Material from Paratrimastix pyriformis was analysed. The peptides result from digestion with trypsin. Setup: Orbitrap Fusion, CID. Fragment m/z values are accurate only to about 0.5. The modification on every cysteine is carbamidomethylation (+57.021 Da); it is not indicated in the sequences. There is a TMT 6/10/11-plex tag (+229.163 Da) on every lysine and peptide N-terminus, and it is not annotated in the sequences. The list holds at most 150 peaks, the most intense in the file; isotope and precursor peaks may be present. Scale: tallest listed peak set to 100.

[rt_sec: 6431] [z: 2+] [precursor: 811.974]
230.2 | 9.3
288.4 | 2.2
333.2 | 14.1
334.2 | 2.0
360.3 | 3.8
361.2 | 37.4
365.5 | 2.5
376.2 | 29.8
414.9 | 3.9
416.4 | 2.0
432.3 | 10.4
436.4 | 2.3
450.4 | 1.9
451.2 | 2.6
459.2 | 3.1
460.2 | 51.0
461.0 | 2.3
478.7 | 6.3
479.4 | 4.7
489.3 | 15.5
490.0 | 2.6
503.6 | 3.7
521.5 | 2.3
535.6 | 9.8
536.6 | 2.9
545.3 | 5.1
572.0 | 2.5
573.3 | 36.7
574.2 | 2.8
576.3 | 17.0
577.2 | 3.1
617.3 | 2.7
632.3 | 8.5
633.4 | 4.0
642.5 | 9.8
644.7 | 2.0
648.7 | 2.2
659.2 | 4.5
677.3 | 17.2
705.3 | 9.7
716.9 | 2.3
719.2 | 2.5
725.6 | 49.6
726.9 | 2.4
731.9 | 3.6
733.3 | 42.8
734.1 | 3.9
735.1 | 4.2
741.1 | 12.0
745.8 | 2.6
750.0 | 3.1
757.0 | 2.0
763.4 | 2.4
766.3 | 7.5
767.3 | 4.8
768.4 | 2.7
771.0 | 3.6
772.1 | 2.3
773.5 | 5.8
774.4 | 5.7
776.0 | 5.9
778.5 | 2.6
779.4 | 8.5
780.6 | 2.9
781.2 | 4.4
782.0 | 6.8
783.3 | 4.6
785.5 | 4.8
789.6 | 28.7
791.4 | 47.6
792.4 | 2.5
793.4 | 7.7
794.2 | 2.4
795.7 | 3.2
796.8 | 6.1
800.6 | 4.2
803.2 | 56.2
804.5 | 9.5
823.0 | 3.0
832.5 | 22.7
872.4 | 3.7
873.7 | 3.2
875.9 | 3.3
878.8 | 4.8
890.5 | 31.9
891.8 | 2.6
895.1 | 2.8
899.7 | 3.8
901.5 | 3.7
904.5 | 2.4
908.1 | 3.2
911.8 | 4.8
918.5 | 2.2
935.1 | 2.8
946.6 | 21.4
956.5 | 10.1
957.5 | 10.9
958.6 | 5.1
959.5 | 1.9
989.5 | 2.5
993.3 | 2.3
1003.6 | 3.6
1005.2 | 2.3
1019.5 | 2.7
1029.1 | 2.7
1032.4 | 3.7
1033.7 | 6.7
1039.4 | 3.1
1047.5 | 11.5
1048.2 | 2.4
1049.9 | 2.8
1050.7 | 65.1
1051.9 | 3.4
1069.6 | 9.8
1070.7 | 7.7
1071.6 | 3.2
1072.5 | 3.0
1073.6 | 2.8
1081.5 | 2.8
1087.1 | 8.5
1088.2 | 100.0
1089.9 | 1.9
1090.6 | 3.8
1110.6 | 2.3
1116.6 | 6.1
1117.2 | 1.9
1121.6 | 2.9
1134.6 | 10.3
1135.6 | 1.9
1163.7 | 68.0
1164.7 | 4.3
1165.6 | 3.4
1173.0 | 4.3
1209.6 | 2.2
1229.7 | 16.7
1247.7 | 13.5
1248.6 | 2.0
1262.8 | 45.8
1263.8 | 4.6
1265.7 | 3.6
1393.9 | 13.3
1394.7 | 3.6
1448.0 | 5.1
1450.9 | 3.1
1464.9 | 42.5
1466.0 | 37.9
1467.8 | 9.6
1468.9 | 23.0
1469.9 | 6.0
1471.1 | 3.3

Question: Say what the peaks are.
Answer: 1163.7: y8+ | 1050.7: y7+ | 803.2: precursor-H2O++ | 460.2: b2+ | 791.4: y5+ | 1262.8: y9+ | 733.3: b4+ | 361.2: b1+ | 573.3: b3+ | 890.5: y6+ | 376.2: y1+ | 832.5: b5+ | 946.6: b6+ | 677.3: y4+ | 576.3: y3+ | 1229.7: b9-H2O+ | 489.3: y2+ | 333.2: a1+ | 1247.7: b9+ | 1047.5: b7+ | 432.3: a2+ | 1134.6: b8+ | 705.3: a4+ | 804.5: a5+ | 632.3: y9++ | 1116.6: b8-H2O+ | 773.5: y5-H2O+ | 545.3: a3+ | 1263.8: y9+ isotope | 1164.7: y8+ isotope | 734.1: b4+ isotope | 577.2: y3+ isotope | 574.2: b3+ isotope | 792.4: y5+ isotope | 1248.6: b9+ isotope | 1135.6: b8+ isotope

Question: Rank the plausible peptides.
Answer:
1. MVLCVNTSLK, 0.99

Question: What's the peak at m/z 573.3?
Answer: m/z 573.3 is identified as b3+, representing the first 3 residues (MVL), charge 1+.

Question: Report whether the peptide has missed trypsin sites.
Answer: None present.

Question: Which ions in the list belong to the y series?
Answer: y1, y2, y3, y4, y5, y6, y7, y8 and y9.